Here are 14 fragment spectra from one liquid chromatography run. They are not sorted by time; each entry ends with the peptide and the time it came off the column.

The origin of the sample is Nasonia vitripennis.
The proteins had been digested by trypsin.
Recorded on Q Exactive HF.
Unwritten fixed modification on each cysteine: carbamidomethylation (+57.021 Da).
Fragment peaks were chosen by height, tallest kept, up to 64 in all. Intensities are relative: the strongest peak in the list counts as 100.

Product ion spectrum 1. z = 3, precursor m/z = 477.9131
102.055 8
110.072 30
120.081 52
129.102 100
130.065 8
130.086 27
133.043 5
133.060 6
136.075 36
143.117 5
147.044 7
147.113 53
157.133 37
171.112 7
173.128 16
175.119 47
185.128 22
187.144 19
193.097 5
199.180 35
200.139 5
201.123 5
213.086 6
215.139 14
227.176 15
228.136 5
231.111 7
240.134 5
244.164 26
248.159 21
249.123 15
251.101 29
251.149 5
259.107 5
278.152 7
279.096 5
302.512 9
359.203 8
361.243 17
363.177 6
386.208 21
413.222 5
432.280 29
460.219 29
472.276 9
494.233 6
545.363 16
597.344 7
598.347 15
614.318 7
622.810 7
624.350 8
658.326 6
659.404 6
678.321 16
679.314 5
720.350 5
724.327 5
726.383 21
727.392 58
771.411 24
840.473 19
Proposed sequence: SLHSSCTNIALTK
Confidence: 99%
Alternative assignments: none
Assigned peaks:
* 110.072 = imm(H)
* 129.102 = y1-H2O
* 130.086 = y1-NH3
* 133.043 = imm(C(cam))
* 147.113 = y1
* 173.128 = a2
* 201.123 = b2
* 248.159 = y2
* 361.243 = y3
* 432.280 = y4
* 494.233 = b5-H2O
* 545.363 = y5
* 659.404 = y6
RT (min): 26.3

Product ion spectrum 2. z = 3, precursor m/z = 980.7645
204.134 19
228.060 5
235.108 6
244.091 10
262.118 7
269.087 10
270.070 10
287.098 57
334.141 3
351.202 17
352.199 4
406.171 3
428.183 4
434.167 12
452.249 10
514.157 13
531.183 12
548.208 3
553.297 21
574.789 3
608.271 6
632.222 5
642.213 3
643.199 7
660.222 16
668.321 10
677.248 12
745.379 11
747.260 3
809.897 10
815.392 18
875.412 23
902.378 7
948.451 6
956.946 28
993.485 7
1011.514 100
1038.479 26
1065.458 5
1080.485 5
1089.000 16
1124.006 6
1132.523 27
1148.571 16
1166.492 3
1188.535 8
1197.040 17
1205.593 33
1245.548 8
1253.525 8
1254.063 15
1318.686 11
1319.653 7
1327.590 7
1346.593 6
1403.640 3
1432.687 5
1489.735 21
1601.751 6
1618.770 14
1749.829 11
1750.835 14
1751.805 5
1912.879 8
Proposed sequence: NGDFNESTYYMEGNLGHPVFDTTFGK
Confidence: 99%
Alternative assignments: none
Assigned peaks:
* 204.134 = y2
* 244.091 = internal NE
* 262.118 = internal FN
* 269.087 = b3-H2O
* 270.070 = b3-NH3
* 287.098 = b3
* 351.202 = y3
* 406.171 = a4
* 428.183 = internal TYY
* 434.167 = b4
* 452.249 = y4
* 531.183 = b5-NH3
* 548.208 = b5
* 553.297 = y5
* 574.789 = y10²⁺
* 660.222 = b6-NH3
* 668.321 = y6
* 677.248 = b6
* 745.379 = y14²⁺
* 747.260 = b7-NH3
* 809.897 = y15²⁺
* 815.392 = y7
* 875.412 = y16²⁺
* 956.946 = y17²⁺
* 1011.514 = y9
* 1038.479 = y18²⁺
* 1080.485 = y19-NH3²⁺
* 1089.000 = y19²⁺
* 1124.006 = y20-NH3²⁺
* 1132.523 = y20²⁺
* 1148.571 = y10
* 1188.535 = y21-NH3²⁺
* 1197.040 = y21²⁺
* 1205.593 = y11
* 1245.548 = y22-NH3²⁺
* 1254.063 = y22²⁺
* 1318.686 = y12
* 1327.590 = y23²⁺
* 1489.735 = y14
* 1601.751 = y15-NH3
* 1618.770 = y15
* 1749.829 = y16
* 1750.835 = y16 M+1
* 1912.879 = y17
RT (min): 78.9

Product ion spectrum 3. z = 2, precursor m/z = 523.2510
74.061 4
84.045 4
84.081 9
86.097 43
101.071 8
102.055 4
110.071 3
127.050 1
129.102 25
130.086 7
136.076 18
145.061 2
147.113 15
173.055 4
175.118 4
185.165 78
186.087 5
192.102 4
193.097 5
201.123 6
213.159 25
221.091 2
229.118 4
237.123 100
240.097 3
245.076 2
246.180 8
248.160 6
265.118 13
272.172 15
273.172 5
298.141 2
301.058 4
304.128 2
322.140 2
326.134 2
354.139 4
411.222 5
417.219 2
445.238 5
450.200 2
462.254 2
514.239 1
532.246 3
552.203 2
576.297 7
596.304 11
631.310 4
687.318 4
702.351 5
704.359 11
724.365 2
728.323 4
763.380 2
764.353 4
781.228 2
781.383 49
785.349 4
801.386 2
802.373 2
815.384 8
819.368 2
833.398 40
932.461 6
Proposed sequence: TYGQGQYTK
Confidence: 99%
Alternative assignments: none
Assigned peaks:
* 74.061 = a1
* 84.045 = imm(Q-NH3)
* 84.081 = imm(K-NH3)
* 101.071 = imm(Q)
* 129.102 = y1-H2O
* 130.086 = y1-NH3
* 136.076 = imm(Y)
* 147.113 = y1
* 237.123 = a2
* 248.160 = y2
* 265.118 = b2
* 304.128 = b3-H2O
* 322.140 = b3
* 411.222 = y3
* 450.200 = b4
* 596.304 = y5
* 724.365 = y6
* 763.380 = y7-H2O
* 764.353 = y7-NH3
* 781.383 = y7
Apparently also in the isolation window: LVEQNSEVK [z=2] - b2 213.159, y2 246.180, y4 462.254, y5 576.297, y6 704.359, y7 833.398
RT (min): 15.7

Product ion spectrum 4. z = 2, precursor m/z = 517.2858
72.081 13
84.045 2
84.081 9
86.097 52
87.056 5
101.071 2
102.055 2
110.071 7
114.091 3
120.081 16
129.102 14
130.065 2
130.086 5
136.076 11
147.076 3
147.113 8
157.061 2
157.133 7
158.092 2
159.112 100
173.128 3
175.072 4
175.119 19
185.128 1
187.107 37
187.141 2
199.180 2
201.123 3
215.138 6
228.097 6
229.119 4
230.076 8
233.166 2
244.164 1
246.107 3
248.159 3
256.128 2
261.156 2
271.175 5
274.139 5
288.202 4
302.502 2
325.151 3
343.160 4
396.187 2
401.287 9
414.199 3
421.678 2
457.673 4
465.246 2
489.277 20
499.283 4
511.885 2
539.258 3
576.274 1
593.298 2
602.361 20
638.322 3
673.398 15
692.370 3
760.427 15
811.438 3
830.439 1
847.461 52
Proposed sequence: SVSSALSNLR
Confidence: 99%
Alternative assignments: none
Assigned peaks:
* 72.081 = imm(V)
* 86.097 = imm(L/I)
* 87.056 = imm(N)
* 147.076 = internal SS-CO
* 157.061 = internal SS-H2O
* 157.133 = internal AL-CO
* 158.092 = y1-NH3
* 159.112 = a2
* 173.128 = internal LS-CO
* 175.072 = internal SS
* 175.119 = y1
* 185.128 = internal AL
* 187.107 = b2
* 201.123 = internal LS
* 228.097 = internal SSA-H2O
* 246.107 = internal SSA
* 256.128 = b3-H2O
* 271.175 = y2-NH3
* 274.139 = b3
* 288.202 = y2
* 343.160 = b4-H2O
* 414.199 = b5-H2O
* 489.277 = y4
* 602.361 = y5
* 673.398 = y6
* 760.427 = y7
* 830.439 = y8-NH3
* 847.461 = y8
RT (min): 43.5

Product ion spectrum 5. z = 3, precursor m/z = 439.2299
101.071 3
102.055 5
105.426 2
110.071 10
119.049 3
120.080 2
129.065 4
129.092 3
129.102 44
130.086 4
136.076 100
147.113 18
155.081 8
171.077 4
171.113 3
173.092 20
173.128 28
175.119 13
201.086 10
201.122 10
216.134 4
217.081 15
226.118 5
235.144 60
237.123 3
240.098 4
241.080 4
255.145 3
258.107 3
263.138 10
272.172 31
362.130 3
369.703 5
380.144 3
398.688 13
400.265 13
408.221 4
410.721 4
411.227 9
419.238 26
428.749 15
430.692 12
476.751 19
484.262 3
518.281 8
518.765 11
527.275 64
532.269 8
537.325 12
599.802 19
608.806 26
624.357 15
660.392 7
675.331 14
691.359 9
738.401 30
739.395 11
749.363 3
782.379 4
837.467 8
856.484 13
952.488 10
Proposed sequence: VYTDVNSHKPR
Confidence: 99%
Alternative assignments: none
Assigned peaks:
* 110.071 = imm(H)
* 136.076 = imm(Y)
* 175.119 = y1
* 217.081 = internal TD
* 235.144 = a2
* 255.145 = y2-NH3
* 263.138 = b2
* 272.172 = y2
* 369.703 = y6²⁺
* 380.144 = internal YTD
* 400.265 = y3
* 410.721 = y7-NH3²⁺
* 419.238 = y7²⁺
* 476.751 = y8²⁺
* 518.765 = y9-NH3²⁺
* 527.275 = y9²⁺
* 537.325 = y4
* 599.802 = y10-H2O²⁺
* 608.806 = y10²⁺
* 624.357 = y5
* 738.401 = y6
* 837.467 = y7
* 952.488 = y8
RT (min): 11.6

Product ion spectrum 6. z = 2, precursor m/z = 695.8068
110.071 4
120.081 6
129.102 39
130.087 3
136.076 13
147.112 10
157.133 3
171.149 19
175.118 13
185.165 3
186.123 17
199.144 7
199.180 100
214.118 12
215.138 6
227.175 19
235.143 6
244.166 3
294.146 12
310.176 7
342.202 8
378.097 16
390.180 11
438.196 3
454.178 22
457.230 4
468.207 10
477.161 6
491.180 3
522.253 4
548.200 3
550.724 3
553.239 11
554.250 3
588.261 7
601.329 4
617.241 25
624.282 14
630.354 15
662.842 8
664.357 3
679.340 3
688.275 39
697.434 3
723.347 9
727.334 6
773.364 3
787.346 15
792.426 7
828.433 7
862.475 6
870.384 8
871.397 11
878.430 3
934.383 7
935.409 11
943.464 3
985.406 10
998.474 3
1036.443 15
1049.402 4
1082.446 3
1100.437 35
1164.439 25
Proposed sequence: LIDDM(+15.99)VAYCM(+15.99)K
Confidence: 99%
Alternative assignments: none
Assigned peaks:
* 129.102 = y1-H2O
* 130.087 = y1-NH3
* 136.076 = imm(Y)
* 147.112 = y1
* 199.180 = a2
* 227.175 = b2
* 294.146 = y2
* 342.202 = b3
* 378.097 = internal DDM(+15.99)
* 390.180 = y3-CH4SO
* 454.178 = y3
* 457.230 = b4
* 477.161 = internal DDM(+15.99)V
* 491.180 = internal IDDM(+15.99)
* 553.239 = y4-CH4SO
* 617.241 = y4
* 624.282 = y5-CH4SO
* 688.275 = y5
* 723.347 = y6-CH4SO
* 787.346 = y6
* 870.384 = y7-CH4SO
* 934.383 = y7
* 985.406 = y8-CH4SO
* 1049.402 = y8
* 1100.437 = y9-CH4SO
* 1164.439 = y9
RT (min): 41.5

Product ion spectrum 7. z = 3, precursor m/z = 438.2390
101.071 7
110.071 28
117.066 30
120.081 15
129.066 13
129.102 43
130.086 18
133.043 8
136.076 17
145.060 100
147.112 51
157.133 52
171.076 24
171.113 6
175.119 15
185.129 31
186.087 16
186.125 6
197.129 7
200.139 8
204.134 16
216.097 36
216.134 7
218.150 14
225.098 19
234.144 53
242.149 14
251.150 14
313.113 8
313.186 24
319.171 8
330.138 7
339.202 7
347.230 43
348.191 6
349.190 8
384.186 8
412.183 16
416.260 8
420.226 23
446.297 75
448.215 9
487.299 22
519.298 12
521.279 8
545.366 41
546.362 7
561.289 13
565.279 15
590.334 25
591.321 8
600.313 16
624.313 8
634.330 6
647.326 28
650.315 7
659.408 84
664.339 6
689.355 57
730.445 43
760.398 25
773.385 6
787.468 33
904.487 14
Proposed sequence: IASHSQVAVAMAK
Confidence: 99%
Alternative assignments: none
Assigned peaks:
* 101.071 = imm(Q)
* 110.071 = imm(H)
* 129.102 = y1-H2O
* 130.086 = y1-NH3
* 147.112 = y1
* 157.133 = a2
* 185.129 = b2
* 200.139 = y2-H2O
* 218.150 = y2
* 242.149 = internal AVA
* 349.190 = y3
* 420.226 = y4
* 519.298 = y5
* 521.279 = y10²⁺
* 590.334 = y6
* 600.313 = y12²⁺
* 624.313 = b6
* 904.487 = y9
Apparently also in the isolation window: SGANVVLSK [z=2] - b2 145.060, b3 216.097, y2 234.144, b4 330.138, y3 347.230, y4 446.297, y5 545.366, y6 659.408, y7 730.445, y8 787.468
RT (min): 23.0

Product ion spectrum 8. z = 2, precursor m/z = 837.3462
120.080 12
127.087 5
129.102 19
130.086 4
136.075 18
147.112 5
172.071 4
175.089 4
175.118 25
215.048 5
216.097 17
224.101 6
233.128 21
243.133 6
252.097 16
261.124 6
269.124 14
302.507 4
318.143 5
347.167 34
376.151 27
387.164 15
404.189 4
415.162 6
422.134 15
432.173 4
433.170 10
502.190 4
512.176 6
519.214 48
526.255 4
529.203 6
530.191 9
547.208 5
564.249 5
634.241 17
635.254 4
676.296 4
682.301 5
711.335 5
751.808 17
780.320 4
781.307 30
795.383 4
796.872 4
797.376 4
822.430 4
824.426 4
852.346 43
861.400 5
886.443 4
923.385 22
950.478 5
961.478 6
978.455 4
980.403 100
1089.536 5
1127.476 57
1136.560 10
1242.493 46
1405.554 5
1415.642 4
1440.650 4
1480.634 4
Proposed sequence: NGPYDFGAAFDGDGDR
Confidence: 99%
Alternative assignments: none
Assigned peaks:
* 120.080 = imm(F)
* 136.075 = imm(Y)
* 172.071 = b2
* 175.118 = y1
* 233.128 = internal PY-CO
* 252.097 = b3-NH3
* 261.124 = internal PY
* 269.124 = b3
* 318.143 = internal GPY
* 347.167 = y3
* 376.151 = internal PYD
* 415.162 = b4-NH3
* 433.170 = internal GPYD
* 502.190 = y5-NH3
* 519.214 = y5
* 529.203 = b5-H2O
* 530.191 = b5-NH3
* 547.208 = b5
* 634.241 = y6
* 751.808 = y14²⁺
* 780.320 = y15²⁺
* 781.307 = y7
* 852.346 = y8
* 923.385 = y9
* 980.403 = y10
* 1127.476 = y11
* 1242.493 = y12
* 1405.554 = y13
Apparently also in the isolation window: SQTDLELEIENM(+15.99)GAHLNAYTSR [z=3] - b2 216.097, b4 432.173, y6 711.335, y7 824.426, y8 961.478, y10 1089.536
RT (min): 69.5

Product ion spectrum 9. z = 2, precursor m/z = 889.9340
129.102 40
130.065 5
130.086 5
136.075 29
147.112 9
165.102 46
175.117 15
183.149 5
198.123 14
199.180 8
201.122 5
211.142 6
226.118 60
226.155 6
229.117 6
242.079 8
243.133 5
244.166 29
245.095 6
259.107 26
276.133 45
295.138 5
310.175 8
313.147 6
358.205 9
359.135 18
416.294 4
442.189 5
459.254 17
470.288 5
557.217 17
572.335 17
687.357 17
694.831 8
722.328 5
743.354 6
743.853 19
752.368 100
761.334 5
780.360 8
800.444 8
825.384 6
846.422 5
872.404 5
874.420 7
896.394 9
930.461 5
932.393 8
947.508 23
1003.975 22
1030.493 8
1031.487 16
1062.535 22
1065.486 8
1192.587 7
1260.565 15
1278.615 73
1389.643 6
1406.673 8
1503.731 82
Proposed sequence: FQPQSEDFLDITNPK
Confidence: 99%
Alternative assignments: none
Assigned peaks:
* 129.102 = y1-H2O
* 130.086 = y1-NH3
* 147.112 = y1
* 198.123 = internal QP-CO
* 201.122 = internal LD-CO
* 226.118 = internal QP
* 226.155 = y2-H2O
* 229.117 = internal LD
* 244.166 = y2
* 259.107 = b2-NH3
* 276.133 = b2
* 295.138 = internal PQS-H2O
* 313.147 = internal PQS
* 358.205 = y3
* 442.189 = internal PQSE
* 459.254 = y4
* 557.217 = internal PQSED
* 572.335 = y5
* 687.357 = y6
* 694.831 = y12-H2O²⁺
* 743.354 = y13-H2O²⁺
* 743.853 = y13-NH3²⁺
* 752.368 = y13²⁺
* 800.444 = y7
* 947.508 = y8
* 1062.535 = y9
* 1278.615 = y11
* 1389.643 = y12-NH3
* 1406.673 = y12
* 1503.731 = y13
RT (min): 73.2

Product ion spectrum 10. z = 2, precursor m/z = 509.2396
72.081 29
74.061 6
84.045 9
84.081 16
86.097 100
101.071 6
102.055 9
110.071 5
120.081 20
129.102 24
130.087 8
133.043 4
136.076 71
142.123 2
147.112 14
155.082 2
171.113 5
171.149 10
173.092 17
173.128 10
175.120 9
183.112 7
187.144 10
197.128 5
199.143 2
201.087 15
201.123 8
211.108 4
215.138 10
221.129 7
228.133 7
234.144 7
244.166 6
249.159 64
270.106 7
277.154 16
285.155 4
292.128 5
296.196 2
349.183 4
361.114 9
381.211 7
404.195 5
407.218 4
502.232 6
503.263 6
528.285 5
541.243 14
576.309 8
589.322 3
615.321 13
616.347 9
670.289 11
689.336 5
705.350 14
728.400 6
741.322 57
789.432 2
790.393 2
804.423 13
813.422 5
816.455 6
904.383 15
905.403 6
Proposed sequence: LYAECFSK
Confidence: 99%
Alternative assignments: none
Assigned peaks:
* 84.045 = imm(E-H2O)
* 84.081 = imm(K-NH3)
* 86.097 = imm(L/I)
* 102.055 = imm(E)
* 120.081 = imm(F)
* 129.102 = y1-H2O
* 130.087 = y1-NH3
* 133.043 = imm(C(cam))
* 136.076 = imm(Y)
* 147.112 = y1
* 173.092 = internal AE-CO
* 201.087 = internal AE
* 234.144 = y2
* 249.159 = a2
* 277.154 = b2
* 361.114 = internal AEC
* 381.211 = y3
* 541.243 = y4
* 670.289 = y5
* 741.322 = y6
* 904.383 = y7
Apparently also in the isolation window: LTVENLSSR [z=2] - y1 175.120, b2 215.138, y3 349.183, y5 576.309, y6 705.350, y7 804.423
RT (min): 36.6

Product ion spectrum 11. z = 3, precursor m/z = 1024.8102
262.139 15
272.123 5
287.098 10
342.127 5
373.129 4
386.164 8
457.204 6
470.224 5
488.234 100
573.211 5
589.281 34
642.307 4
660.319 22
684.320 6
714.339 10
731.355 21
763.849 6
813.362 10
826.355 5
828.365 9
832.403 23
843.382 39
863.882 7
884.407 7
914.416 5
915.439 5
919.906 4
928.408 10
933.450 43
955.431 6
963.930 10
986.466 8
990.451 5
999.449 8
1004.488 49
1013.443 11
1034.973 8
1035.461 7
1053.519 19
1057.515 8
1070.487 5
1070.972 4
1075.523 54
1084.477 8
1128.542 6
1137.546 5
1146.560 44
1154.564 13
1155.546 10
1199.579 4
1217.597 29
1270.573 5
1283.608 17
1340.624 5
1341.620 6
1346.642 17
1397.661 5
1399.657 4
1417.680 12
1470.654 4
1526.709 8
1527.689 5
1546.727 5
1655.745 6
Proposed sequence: NGDVAKEEPLTEGGEEAEAAAATTAATPEDK
Confidence: 99%
Alternative assignments: none
Assigned peaks:
* 262.139 = y2
* 272.123 = internal GDV
* 287.098 = b3
* 342.127 = internal PED
* 386.164 = b4
* 457.204 = b5
* 470.224 = y4-H2O
* 488.234 = y4
* 589.281 = y5
* 642.307 = b12²⁺
* 660.319 = y6
* 714.339 = b7
* 731.355 = y7
* 763.849 = b15²⁺
* 826.355 = b8-NH3
* 828.365 = b16²⁺
* 832.403 = y8
* 843.382 = b8
* 863.882 = b17²⁺
* 915.439 = y9-H2O
* 919.906 = b18-NH3²⁺
* 928.408 = b18²⁺
* 933.450 = y9
* 963.930 = b19²⁺
* 990.451 = b20-H2O²⁺
* 999.449 = b20²⁺
* 1004.488 = y10
* 1034.973 = b21²⁺
* 1053.519 = b10
* 1057.515 = y11-H2O
* 1070.487 = b22²⁺
* 1075.523 = y11
* 1128.542 = y12-H2O
* 1137.546 = b11-NH3
* 1146.560 = y12
* 1154.564 = b11
* 1199.579 = y13-H2O
* 1217.597 = y13
* 1283.608 = b12
* 1340.624 = b13
* 1341.620 = b28²⁺
* 1346.642 = y14
* 1397.661 = b14
* 1399.657 = y15-H2O
* 1417.680 = y15
* 1546.727 = y16
* 1655.745 = b16
RT (min): 54.0

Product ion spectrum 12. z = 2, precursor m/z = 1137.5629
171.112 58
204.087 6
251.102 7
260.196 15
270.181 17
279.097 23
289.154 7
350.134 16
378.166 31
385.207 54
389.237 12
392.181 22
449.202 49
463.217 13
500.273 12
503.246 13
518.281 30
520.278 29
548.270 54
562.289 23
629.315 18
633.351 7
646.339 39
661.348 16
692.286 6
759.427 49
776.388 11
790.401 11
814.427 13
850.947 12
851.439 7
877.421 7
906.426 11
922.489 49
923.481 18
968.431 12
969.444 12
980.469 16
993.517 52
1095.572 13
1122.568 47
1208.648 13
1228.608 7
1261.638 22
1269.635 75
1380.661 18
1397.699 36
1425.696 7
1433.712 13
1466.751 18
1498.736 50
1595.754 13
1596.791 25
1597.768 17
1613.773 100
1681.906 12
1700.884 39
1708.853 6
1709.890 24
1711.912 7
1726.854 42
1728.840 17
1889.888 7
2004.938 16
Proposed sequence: AVVDYIDTQFEAYLQEELK
Confidence: 99%
Alternative assignments: none
Assigned peaks:
* 171.112 = b2
* 251.102 = internal DY-CO
* 260.196 = y2
* 270.181 = b3
* 279.097 = internal DY
* 378.166 = internal VDY
* 385.207 = b4
* 389.237 = y3
* 392.181 = internal DYI
* 500.273 = y4-H2O
* 518.281 = y4
* 520.278 = a5
* 548.270 = b5
* 629.315 = y5-NH3
* 646.339 = y5
* 661.348 = b6
* 759.427 = y6
* 776.388 = b7
* 877.421 = b8
* 922.489 = y7
* 993.517 = y8
* 1122.568 = y9
* 1269.635 = y10
* 1380.661 = y11-NH3
* 1397.699 = y11
* 1498.736 = y12
* 1595.754 = y13-H2O
* 1613.773 = y13
* 1708.853 = y14-H2O
* 1726.854 = y14
* 1889.888 = y15
* 2004.938 = y16
RT (min): 89.0

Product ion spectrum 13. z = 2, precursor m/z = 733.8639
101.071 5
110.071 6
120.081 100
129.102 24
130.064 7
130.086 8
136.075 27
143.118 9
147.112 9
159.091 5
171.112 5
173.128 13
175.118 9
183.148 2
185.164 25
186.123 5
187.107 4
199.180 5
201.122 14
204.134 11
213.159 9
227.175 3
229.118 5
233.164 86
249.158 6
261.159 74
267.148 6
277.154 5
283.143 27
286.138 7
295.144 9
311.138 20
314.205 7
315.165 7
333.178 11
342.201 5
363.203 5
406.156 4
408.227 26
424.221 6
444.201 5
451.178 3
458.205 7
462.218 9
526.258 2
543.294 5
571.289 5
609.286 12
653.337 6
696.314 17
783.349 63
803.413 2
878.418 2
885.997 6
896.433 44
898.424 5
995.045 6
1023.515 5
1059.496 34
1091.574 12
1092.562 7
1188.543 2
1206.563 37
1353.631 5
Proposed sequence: LFFYISSFEEGK
Confidence: 99%
Alternative assignments: none
Assigned peaks:
* 120.081 = imm(F)
* 129.102 = y1-H2O
* 130.086 = y1-NH3
* 136.075 = imm(Y)
* 147.112 = y1
* 173.128 = internal IS-CO
* 186.123 = y2-H2O
* 187.107 = y2-NH3
* 201.122 = internal IS
* 204.134 = y2
* 233.164 = a2
* 249.158 = internal YI-CO
* 261.159 = b2
* 267.148 = internal FF-CO
* 277.154 = internal YI
* 283.143 = internal FY-CO
* 295.144 = internal FF
* 311.138 = internal FY
* 315.165 = y3-H2O
* 333.178 = y3
* 408.227 = b3
* 424.221 = internal FYI
* 451.178 = internal SSFE
* 458.205 = internal FFY
* 462.218 = y4
* 543.294 = a4
* 571.289 = b4
* 609.286 = y5
* 696.314 = y6
* 783.349 = y7
* 878.418 = y8-H2O
* 896.433 = y8
* 1059.496 = y9
* 1188.543 = y10-H2O
* 1206.563 = y10
* 1353.631 = y11
RT (min): 83.3

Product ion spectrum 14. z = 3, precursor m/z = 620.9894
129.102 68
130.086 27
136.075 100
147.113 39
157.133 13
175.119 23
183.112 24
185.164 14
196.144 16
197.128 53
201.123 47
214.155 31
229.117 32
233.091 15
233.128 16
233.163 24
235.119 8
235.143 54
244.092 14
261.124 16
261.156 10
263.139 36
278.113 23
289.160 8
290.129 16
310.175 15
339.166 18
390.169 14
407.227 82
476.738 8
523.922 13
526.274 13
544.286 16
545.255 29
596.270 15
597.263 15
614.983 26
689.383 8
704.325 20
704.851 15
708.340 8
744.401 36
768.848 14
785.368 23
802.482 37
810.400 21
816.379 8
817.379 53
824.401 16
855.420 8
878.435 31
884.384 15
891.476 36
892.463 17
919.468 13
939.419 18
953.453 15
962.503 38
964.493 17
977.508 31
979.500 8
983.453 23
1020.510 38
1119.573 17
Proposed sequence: QLNEEKVEFSIHPYK
Confidence: 99%
Alternative assignments: none
Assigned peaks:
* 129.102 = y1-H2O
* 130.086 = y1-NH3
* 136.075 = imm(Y)
* 147.113 = y1
* 214.155 = a2
* 310.175 = y2
* 339.166 = b3-NH3
* 407.227 = y3
* 476.738 = b8-H2O²⁺
* 526.274 = y4-H2O
* 544.286 = y4
* 596.270 = b5-H2O
* 614.983 = prec-H2O³⁺
* 744.401 = y6
* 810.400 = y13²⁺
* 891.476 = y7
* 953.453 = b8-NH3
* 1020.510 = y8
* 1119.573 = y9
RT (min): 45.0